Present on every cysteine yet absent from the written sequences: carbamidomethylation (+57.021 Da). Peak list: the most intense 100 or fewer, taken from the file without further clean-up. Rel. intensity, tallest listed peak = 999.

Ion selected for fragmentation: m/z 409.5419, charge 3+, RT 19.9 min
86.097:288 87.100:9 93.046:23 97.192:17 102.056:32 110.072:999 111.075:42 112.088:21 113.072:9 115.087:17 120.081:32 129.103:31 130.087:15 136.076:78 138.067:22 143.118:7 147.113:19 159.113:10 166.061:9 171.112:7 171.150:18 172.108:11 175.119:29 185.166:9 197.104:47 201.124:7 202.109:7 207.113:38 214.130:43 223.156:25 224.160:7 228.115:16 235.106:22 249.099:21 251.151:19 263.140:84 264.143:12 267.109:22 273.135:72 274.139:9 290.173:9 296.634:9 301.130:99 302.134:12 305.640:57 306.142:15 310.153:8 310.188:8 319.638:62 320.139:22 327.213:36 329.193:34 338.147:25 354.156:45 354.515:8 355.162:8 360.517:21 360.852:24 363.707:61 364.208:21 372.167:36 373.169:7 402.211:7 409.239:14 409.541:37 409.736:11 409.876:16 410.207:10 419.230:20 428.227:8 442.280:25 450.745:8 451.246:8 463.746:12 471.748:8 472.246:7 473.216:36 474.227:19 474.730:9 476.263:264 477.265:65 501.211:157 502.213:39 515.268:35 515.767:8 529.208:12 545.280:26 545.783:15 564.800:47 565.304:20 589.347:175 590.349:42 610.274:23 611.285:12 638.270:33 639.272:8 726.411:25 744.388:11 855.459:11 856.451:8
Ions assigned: -
First choice: unidentified
Measured neutral mass: 1225.604 Da

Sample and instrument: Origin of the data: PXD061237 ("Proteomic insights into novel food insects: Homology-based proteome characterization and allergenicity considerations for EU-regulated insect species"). Sample details: material: dried whole insect powder. Enzyme used for proteolysis: trypsin. Measurements were performed with Q Exactive HF as the instrument.